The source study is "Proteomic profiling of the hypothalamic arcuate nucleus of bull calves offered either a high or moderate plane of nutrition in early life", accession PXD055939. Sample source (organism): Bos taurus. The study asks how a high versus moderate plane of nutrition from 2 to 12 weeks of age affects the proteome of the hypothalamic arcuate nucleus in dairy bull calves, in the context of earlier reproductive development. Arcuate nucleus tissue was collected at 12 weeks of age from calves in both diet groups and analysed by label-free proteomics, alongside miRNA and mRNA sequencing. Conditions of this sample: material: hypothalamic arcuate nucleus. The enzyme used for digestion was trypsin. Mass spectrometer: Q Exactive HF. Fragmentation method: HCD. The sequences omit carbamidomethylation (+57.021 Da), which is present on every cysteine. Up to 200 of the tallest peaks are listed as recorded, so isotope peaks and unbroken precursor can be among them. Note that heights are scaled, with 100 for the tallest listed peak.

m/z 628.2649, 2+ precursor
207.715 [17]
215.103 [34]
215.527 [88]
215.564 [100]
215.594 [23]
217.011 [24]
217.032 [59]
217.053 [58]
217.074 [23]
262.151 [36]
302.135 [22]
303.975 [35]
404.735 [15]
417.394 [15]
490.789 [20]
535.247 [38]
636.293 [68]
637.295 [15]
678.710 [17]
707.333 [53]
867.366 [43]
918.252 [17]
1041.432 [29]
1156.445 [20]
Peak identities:
m/z 262.151: y2 +SR
m/z 535.247: y5 +SAD
m/z 636.293: y6 +T
m/z 707.333: y7 +A
m/z 867.366: y8 +C
m/z 1041.432: y10 +SS
m/z 1156.445: y11 +D
m/z 215.103: b2 +VD
m/z 302.135: b3 +S
m/z 637.295: y6 isotope
Hits: {"VDSSCATSADSR": "99%"}
Modified residues: only the fixed ones | Monoisotopic mass: 1254.5146 Da | Precursor error: +0.5 ppm | Explained intensity: 41% | Bond coverage: 8 of 11 | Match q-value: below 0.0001 | Species: Bos taurus | Precursor neutral mass: 1254.515 Da | Residues whose order the peaks leave open: S8-D10, S11-R12